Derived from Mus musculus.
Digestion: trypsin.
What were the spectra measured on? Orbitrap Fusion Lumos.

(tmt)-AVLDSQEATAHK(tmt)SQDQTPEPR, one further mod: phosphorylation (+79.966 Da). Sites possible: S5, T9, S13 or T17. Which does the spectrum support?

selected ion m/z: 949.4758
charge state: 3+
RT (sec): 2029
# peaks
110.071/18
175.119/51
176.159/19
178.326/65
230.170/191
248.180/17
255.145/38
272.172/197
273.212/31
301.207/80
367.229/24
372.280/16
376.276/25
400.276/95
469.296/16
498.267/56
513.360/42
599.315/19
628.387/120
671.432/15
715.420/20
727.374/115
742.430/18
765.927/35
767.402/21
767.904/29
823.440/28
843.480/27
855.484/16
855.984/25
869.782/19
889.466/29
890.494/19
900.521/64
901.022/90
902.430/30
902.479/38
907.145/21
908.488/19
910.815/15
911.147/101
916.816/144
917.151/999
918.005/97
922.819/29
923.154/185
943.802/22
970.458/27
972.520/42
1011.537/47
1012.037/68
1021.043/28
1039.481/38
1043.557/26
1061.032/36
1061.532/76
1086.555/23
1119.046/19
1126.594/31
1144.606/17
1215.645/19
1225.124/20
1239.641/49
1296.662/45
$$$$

b12++ at 855.484, b9+ at 1144.606 and b10+ at 1215.645 will fit S13 but will not fit T9. It is S13, and not T17, that fits y5+ at 599.315, y6+ at 727.374 and y8+ at 970.458. Supporting ion data: b6+ at 843.480, y13++ at 902.430 and b7+ at 972.520. Fit: S13, not S5. It sits on S13: (tmt)-AVLDSQEATAHK(tmt)S(ph)QDQTPEPR.

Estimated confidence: confident, 99%
Annotation: 272.172 (y2+), 230.170 (tag ion), 916.816 (precursor-H3PO4+++), 628.387 (b4+), 727.374 (y6+), 400.276 (b2+), 301.207 (b1+), 1061.532 (y17-H3PO4++ isotope), 1012.037 (b15-H3PO4++ isotope), 498.267 (y4+), 175.119 (y1+), 1011.537 (b15-H3PO4++), 513.360 (b3+), 972.520 (b7+), 255.145 (y2-NH3+), 1039.481 (y9-H3PO4+), 1061.032 (y17-H3PO4++), 273.212 (a1+), 1126.594 (b9-H2O+), 902.430 (y13++), 767.904 (y11-H3PO4++ isotope), 843.480 (b6+), 970.458 (y8+), 1043.557 (b8+), 855.984 (b12++ isotope), 943.802 (precursor-NH3+++), 767.402 (y11-H3PO4++), 715.420 (b5+), 1215.645 (b10+), 599.315 (y5+), 110.071 (H immonium), 1144.606 (b9+), 372.280 (a2+), 855.484 (b12++)